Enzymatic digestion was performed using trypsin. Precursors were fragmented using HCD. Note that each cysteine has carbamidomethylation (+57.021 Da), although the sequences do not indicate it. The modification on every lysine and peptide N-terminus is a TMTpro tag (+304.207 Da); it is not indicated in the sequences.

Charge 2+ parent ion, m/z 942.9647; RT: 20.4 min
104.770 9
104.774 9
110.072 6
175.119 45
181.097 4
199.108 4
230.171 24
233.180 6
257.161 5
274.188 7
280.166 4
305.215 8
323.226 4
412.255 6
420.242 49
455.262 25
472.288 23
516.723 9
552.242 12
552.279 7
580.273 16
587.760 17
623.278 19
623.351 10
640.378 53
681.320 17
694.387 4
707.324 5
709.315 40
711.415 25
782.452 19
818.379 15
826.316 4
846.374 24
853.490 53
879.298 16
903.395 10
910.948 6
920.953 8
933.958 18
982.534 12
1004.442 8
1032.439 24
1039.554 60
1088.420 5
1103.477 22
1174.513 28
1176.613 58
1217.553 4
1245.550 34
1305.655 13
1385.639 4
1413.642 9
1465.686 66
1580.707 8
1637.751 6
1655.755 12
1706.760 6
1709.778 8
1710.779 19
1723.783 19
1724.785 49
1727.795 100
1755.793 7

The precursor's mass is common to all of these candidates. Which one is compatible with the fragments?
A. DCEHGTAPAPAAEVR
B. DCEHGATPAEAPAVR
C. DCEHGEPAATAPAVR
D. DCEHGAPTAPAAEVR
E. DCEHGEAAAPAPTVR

Which one? E, DCEHGEAAAPAPTVR. For the b and y ions, the match counts are 14 for A, 13 for B, 15 for C, 13 for D and 26 for E.

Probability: 99%
Fragment matches: 1465.686 -> y14+, 1039.554 -> y11+, 1176.613 -> y12+, 640.378 -> y6+, 853.490 -> y9+, 420.242 -> b1+, 175.119 -> y1+, 709.315 -> b3+, 1245.550 -> b9+, 1174.513 -> b8+, 455.262 -> y4-NH3+, 711.415 -> y7+, 1032.439 -> b6+, 846.374 -> b4+, 472.288 -> y4+, 1103.477 -> b7+, 782.452 -> y8+, 623.278 -> b9++, 933.958 -> p-H2O++, 587.760 -> b8++, 681.320 -> a3+, 580.273 -> b2+, 818.379 -> a4+, 1305.655 -> y13+, 552.242 -> b7++, 982.534 -> y10+, 903.395 -> b5+, 623.351 -> y6-NH3+, 1413.642 -> b11+, 305.215 -> whole tag, 1004.442 -> a6+, 552.279 -> a2+, 274.188 -> y2+, 110.072 -> H immonium, 707.324 -> b11++, 257.161 -> y2-NH3+, 199.108 -> internal PT, 1217.553 -> a9+, 694.387 -> y7-NH3+, 181.097 -> internal PT-H2O, 1385.639 -> a11+